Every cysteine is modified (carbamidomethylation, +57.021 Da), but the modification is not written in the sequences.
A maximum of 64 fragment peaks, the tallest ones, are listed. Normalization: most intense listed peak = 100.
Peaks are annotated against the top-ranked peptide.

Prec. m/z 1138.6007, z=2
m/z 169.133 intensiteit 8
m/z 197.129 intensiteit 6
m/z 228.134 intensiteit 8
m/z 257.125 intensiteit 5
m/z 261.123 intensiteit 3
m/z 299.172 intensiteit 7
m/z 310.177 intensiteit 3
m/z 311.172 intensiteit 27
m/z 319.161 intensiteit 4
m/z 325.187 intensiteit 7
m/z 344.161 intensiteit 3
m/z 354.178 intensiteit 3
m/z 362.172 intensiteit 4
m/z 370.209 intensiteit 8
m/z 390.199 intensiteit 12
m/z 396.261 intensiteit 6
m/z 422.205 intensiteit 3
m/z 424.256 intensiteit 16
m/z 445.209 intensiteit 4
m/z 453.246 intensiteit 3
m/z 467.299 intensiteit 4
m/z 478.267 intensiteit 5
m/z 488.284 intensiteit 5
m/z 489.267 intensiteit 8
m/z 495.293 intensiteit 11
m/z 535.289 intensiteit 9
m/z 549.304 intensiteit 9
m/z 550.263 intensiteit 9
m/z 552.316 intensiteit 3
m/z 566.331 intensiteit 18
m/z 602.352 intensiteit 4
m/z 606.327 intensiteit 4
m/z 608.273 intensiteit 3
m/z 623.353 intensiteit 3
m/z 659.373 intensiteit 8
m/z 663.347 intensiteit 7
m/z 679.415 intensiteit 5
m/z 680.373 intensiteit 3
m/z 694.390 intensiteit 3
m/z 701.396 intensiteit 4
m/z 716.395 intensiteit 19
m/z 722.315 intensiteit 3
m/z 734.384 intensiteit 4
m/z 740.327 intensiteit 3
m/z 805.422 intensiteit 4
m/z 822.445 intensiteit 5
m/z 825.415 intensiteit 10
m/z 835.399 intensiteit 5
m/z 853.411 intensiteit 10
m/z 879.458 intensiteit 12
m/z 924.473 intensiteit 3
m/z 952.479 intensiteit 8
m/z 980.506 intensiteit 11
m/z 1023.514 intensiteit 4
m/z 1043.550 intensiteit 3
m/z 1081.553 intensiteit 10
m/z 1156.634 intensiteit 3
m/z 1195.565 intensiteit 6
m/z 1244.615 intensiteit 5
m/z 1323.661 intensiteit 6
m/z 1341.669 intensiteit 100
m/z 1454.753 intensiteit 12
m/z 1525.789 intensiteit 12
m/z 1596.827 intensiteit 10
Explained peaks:
y3	319.161
y4	390.199
y5	489.267
y6	602.352
y7	659.373
y8	716.395
y9	879.458
y10	980.506
y11	1081.553
y12	1244.615
y13	1341.669
y14	1454.753
y15	1525.789
y16	1596.827
b3	257.125
b4	354.178
b5	453.246
b7	680.373
b9	822.445
y13-H2O	1323.661
b6-NH3	550.263
b7-NH3	663.347
b8-NH3	734.384
b9-NH3	805.422
int PV-CO	169.133
int PV	197.129
int NL	228.134
int PY	261.123
int NLA	299.172
int PVN	311.172
int QPV	325.187
int PYT-H2O	344.161
int PYT	362.172
int NLAA	370.209
int PVNL	424.256
int PVNLA	495.293
int PVNLAA	566.331
ID: GAQPVNLAAIPYTTYGGLVAGDK (0.99)
Mods: none
Chemical formula: C103H162N26O32
Backbone bonds with an ion: 17 of 22
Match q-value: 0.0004
Measured neutral mass: 2275.187 Da
Specificity: one end was not made by the enzyme

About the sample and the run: The sample was sourced from Flavobacterium johnsoniae UW101. The sample: strain: UW101; extract: SDS-PAGE gel bands, trypsin digest. The proteins were cleaved with trypsin. Instrument for these spectra: Orbitrap Fusion Lumos.